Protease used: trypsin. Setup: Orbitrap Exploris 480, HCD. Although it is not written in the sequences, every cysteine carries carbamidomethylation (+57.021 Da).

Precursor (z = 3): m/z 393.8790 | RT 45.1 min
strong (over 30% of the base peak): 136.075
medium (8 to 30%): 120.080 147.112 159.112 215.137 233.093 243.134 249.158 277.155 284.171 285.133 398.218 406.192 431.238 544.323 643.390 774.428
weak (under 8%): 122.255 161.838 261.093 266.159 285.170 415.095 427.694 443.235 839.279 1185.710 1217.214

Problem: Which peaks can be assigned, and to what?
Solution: immonium F = 120.08, immonium Y = 136.08, y(1)+ = 147.11, internal LE-CO = 215.14, internal LE = 243.13, a(2)+ = 249.16, y(2)-H2O+ = 266.16, b(2)+ = 277.16, y(2)+ = 284.17, internal FH = 285.13, internal LFH = 398.22, b(3)+ = 406.19, y(3)+ = 431.24, y(7)-H2O++ = 443.24, y(4)+ = 544.32, y(5)+ = 643.39, y(6)+ = 774.43

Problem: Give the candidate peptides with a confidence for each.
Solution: YLEMVLFHK
Match confidence: 0.99

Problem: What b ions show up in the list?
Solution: b2 and b3.